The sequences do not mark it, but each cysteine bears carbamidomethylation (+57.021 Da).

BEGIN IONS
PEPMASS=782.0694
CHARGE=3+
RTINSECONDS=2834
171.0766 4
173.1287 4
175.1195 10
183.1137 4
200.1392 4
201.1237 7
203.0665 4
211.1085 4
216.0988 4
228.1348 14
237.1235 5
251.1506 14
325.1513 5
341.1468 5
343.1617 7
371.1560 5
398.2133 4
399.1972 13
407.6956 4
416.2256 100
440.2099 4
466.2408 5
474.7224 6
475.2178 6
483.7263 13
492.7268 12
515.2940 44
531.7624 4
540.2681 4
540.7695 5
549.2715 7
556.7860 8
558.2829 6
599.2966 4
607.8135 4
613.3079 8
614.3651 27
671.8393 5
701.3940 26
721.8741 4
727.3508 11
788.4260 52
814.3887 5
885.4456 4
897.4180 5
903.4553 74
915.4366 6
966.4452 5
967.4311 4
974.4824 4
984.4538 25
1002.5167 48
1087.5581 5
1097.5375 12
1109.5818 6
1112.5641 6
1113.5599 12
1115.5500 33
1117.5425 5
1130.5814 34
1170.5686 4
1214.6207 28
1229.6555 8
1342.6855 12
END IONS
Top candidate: LHSGAFNSTSLVQVDSSVVPSGR
Estimated probability: 99%
Formula: C100H162N30O35 | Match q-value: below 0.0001 | Precursor neutral mass: 2343.186 Da
Matched peaks:
- 173.1287: int(SL-28)
- 175.1195: y1
- 183.1137: int(SL-18)
- 200.1392: int(VQ-28)
- 201.1237: int(SL)
- 203.0665: int(DS)
- 216.0988: int(SGA)
- 228.1348: int(VQ)
- 251.1506: b2
- 343.1617: int(QVD)
- 398.2133: y4-18
- 399.1972: y4-17
- 407.6956: b8^2
- 416.2256: y4
- 466.2408: b5
- 492.7268: b10-18^2
- 515.2940: y5
- 549.2715: b11-18^2
- 556.7860: y11-18^2
- 558.2829: b11^2
- 599.2966: b12-17^2
- 607.8135: b12^2
- 613.3079: b6
- 614.3651: y6
- 671.8393: b13^2
- 701.3940: y7
- 727.3508: b7
- 788.4260: y8
- 814.3887: b8
- 885.4456: y9-18
- 897.4180: b9-18
- 903.4553: y9
- 915.4366: b9
- 984.4538: b10-18
- 1002.5167: y10
- 1087.5581: a11
- 1097.5375: b11-18
- 1112.5641: y11-18
- 1113.5599: y11-17
- 1115.5500: b11
- 1130.5814: y11
- 1214.6207: b12
- 1229.6555: y12
- 1342.6855: b13

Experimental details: The peptides result from digestion with trypsin. Which fragmentation method? HCD.